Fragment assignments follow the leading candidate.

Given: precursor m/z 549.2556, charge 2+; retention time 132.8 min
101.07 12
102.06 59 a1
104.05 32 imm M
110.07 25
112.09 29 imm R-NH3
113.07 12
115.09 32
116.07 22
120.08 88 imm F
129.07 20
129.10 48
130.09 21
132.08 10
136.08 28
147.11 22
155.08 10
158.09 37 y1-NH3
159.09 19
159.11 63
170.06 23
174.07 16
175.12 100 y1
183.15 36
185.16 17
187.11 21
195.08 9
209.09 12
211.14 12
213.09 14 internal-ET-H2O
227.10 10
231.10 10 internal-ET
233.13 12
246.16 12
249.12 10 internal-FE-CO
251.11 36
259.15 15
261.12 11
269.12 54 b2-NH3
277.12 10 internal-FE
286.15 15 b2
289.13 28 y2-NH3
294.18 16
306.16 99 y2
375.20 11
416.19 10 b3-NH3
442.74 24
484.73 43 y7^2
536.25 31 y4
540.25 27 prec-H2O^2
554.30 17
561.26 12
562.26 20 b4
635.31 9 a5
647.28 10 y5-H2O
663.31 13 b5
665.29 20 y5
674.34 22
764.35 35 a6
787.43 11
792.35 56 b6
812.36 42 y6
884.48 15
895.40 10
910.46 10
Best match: ERFETEMR, probability 99%
Molecular formula: C45H72N14O16S
Calculated mass: 1096.4971 Da
Explained intensity: 55%
Bond coverage: 7 of 7
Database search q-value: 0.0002

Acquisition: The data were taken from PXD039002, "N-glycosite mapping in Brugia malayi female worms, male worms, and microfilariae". The sample material stems from Brugia malayi. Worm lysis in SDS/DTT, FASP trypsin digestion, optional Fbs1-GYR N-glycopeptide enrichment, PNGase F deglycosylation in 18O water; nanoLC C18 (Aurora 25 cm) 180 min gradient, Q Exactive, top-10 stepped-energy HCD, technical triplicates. Conditions of this sample: material: whole worms; time: adult male; treatment: PNGase F deglycosylation in 18O water; extract: total tryptic peptides (no enrichment). The proteins were cleaved with trypsin. Acquisition was done on Q Exactive.